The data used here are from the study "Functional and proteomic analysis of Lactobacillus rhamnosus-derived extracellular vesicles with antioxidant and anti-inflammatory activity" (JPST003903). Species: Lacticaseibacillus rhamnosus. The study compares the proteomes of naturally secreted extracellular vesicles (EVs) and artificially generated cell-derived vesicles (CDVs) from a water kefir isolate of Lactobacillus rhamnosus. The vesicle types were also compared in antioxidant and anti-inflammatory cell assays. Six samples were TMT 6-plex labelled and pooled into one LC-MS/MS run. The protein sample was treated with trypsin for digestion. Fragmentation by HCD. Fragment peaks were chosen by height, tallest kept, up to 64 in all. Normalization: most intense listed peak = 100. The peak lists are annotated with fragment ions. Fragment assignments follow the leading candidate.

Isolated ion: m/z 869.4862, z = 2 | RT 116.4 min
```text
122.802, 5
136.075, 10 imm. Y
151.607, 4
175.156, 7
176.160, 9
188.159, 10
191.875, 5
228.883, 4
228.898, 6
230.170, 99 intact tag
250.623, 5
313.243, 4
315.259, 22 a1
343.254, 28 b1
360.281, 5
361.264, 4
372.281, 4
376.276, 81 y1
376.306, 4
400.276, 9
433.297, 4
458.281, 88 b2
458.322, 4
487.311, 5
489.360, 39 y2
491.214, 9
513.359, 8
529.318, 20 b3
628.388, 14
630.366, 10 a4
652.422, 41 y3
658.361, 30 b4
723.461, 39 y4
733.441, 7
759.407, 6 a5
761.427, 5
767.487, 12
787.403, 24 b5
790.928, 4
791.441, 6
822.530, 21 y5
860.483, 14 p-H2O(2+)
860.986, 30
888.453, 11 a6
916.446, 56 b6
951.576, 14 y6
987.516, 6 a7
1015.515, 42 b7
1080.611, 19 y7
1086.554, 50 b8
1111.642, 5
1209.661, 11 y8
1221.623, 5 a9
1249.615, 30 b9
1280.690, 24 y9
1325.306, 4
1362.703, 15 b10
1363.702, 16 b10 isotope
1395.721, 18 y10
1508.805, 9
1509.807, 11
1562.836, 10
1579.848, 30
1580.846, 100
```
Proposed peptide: [TMT6plex]-LDAEEEVAYIK[TMT6plex] (prob. 99%)
Modifications: a TMT 6/10/11-plex tag on the N-terminus and a TMT 6/10/11-plex tag on K11 | Monoisotopic mass: 1736.9602 Da | Error: -1.4 ppm | Share of listed intensity explained: 71% | Bonds covered: 10 of 10 | Organism: Lacticaseibacillus rhamnosus | Residues whose order the peaks leave open: none